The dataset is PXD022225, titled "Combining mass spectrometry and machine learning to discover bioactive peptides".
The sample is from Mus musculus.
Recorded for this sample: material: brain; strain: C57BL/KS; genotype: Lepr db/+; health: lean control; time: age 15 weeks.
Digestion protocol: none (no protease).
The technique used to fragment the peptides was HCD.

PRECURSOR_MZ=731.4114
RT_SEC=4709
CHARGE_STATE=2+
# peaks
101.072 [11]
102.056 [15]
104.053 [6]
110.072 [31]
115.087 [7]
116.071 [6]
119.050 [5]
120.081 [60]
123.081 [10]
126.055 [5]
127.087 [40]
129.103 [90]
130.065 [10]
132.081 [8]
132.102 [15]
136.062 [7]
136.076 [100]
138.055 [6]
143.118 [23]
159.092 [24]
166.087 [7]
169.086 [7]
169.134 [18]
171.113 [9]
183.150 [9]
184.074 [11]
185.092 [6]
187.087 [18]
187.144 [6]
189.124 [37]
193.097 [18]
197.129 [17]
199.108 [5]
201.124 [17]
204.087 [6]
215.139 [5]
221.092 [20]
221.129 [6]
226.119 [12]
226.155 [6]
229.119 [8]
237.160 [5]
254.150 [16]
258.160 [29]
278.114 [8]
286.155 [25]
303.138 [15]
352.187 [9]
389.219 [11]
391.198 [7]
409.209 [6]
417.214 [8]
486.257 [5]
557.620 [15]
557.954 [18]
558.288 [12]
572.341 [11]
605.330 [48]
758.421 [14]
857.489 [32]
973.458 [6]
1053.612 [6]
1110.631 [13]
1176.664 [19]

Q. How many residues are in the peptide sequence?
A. 14 residues long.

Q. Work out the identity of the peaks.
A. 132.102 [y1]; 136.076 [Y immonium]; 159.092 [W immonium]; 171.113 [y2-H2O]; 189.124 [y2]; 254.150 [internal PVG]; 258.160 [a2]; 278.114 [internal GYG]; 286.155 [b2]; 352.187 [y3]; 391.198 [y4-H2O]; 409.209 [y4]; 417.214 [internal PVGY]; 605.330 [y6]; 758.421 [b7]; 857.489 [b8]; 1053.612 [b10]; 1110.631 [b11]; 1176.664 [y12]

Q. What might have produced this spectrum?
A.
1. VWGSSKLVPVGYGI, 99%

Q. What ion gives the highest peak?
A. The annotation at m/z 136.076 is Y immonium, which stands for the immonium ion of tyrosine.